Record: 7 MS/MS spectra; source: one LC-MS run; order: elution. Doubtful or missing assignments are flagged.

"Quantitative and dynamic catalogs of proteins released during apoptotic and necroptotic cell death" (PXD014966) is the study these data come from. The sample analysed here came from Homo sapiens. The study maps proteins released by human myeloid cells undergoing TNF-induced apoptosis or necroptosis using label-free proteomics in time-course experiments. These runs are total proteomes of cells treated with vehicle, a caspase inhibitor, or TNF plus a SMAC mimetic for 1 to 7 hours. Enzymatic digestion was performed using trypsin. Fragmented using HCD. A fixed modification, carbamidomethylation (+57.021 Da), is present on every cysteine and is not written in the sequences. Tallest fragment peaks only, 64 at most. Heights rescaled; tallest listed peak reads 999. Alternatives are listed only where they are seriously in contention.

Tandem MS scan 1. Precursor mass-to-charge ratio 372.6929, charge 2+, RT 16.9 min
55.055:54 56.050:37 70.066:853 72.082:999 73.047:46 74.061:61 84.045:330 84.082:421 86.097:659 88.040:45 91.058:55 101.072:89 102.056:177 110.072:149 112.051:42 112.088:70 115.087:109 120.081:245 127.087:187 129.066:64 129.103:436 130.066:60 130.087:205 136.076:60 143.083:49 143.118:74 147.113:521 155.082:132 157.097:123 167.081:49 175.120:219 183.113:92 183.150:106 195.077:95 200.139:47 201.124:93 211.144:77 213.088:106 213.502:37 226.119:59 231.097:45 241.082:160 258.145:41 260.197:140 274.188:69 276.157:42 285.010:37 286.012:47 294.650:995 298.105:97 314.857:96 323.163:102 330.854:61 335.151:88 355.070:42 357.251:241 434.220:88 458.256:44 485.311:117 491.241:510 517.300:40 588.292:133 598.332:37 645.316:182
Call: VGPGVCR [probable, 90%]
Modifications: only the fixed ones
Theoretical neutral mass: 743.3748 Da
Peak assignments: 70.066 Imm-P; 72.082 Imm-V; 112.088 Imm-R-NH3; 127.087 GP-CO internal; 129.103 a2; 155.082 GP internal; 157.097 b2; 175.120 y1; 294.650 y5(2+); 323.163 y6(2+); 335.151 y2; 434.220 y3; 491.241 y4; 588.292 y5; 645.316 y6

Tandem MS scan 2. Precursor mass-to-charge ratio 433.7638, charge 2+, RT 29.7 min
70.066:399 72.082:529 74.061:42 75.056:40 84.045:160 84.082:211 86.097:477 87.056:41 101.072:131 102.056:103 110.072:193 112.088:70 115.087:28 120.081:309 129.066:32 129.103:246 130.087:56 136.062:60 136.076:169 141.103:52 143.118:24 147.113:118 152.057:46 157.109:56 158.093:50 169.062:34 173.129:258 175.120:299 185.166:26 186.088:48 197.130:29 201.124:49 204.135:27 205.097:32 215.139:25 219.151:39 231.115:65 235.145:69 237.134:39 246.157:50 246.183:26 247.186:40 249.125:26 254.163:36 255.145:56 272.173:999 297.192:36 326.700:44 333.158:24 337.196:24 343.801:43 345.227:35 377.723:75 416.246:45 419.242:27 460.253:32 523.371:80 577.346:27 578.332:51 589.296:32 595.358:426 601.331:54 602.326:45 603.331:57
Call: unassigned

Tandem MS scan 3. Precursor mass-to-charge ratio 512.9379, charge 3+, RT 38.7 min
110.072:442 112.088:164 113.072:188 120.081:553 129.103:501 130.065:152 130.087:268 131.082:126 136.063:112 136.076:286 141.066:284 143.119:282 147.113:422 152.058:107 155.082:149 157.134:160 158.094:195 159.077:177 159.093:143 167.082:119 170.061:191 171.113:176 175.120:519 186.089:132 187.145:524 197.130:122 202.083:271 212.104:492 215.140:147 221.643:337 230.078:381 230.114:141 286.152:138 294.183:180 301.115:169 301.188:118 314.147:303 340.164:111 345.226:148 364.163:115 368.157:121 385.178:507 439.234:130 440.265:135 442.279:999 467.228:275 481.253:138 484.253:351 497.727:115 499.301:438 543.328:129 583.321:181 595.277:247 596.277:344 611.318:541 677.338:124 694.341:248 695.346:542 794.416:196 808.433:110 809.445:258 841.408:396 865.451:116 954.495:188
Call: unidentified

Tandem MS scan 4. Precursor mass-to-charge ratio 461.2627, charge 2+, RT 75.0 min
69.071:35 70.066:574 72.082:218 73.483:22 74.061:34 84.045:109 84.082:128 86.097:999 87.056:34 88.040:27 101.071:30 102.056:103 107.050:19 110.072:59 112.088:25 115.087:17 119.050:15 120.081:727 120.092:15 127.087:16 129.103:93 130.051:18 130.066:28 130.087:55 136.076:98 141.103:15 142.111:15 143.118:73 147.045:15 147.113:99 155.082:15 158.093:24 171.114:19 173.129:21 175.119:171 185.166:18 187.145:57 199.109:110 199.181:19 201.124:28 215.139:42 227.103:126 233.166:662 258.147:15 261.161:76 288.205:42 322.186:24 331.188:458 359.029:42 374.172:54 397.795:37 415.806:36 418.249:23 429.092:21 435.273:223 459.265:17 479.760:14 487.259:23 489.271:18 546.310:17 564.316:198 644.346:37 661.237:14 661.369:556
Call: FIPEFIR [favoured, 80%]; other [outside chance, 20%]
Peak assignments: 70.066 Imm-P; 84.045 Imm-E-H2O; 86.097 Imm-L/I; 102.056 Imm-E; 112.088 Imm-R-NH3; 120.081 Imm-F; 158.093 y1-NH3; 175.119 y1; 199.109 PE-CO internal; 227.103 PE internal; 233.166 a2; 261.161 b2; 288.205 y2; 322.186 y5-H2O(2+); 331.188 y5(2+); 374.172 PEF internal; 418.249 y3-NH3; 435.273 y3; 459.265 a4; 487.259 b4; 546.310 y4-H2O; 564.316 y4; 644.346 y5-NH3; 661.369 y5

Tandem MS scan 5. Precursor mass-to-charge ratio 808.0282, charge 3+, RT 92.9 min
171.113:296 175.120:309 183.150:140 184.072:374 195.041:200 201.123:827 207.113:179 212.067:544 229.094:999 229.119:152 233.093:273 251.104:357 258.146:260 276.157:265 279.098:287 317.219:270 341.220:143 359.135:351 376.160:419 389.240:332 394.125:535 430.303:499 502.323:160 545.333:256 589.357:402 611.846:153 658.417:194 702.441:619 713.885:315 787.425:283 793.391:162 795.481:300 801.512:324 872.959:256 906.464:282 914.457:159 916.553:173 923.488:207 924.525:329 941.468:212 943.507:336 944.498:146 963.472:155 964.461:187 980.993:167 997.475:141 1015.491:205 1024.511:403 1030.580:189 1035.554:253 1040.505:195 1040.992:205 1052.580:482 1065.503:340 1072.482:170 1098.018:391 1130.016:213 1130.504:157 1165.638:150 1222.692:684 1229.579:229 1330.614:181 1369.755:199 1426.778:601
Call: no confident match
Several fragments fit a peptide of similar m/z: NNFSDTGNFGFGIQEHIDLGIK (3+), giving 229.094 b2; 317.219 y3; 376.160 b3; 430.303 y4; 545.333 y5; 658.417 y6; 1052.580 y9; 1369.755 y12; 1426.778 y13

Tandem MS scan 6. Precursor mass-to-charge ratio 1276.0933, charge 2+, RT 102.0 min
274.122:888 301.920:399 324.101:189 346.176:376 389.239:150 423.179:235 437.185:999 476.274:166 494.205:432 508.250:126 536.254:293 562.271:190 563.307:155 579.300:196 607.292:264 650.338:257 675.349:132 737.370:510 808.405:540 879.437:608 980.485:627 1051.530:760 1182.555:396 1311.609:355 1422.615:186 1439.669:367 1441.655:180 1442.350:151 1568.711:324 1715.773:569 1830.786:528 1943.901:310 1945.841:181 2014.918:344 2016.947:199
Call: unassigned

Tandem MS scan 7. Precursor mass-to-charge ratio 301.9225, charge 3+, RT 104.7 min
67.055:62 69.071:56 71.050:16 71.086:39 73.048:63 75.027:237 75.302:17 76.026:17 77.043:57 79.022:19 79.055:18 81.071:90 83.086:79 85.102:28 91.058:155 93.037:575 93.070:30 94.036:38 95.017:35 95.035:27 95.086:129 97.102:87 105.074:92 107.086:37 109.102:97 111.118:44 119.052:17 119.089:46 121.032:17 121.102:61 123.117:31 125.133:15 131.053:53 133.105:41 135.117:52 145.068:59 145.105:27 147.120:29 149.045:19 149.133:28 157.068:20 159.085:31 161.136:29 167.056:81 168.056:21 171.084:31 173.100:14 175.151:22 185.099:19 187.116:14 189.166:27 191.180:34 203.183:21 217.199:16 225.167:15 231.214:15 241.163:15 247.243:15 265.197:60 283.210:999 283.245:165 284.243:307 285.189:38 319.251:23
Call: unassigned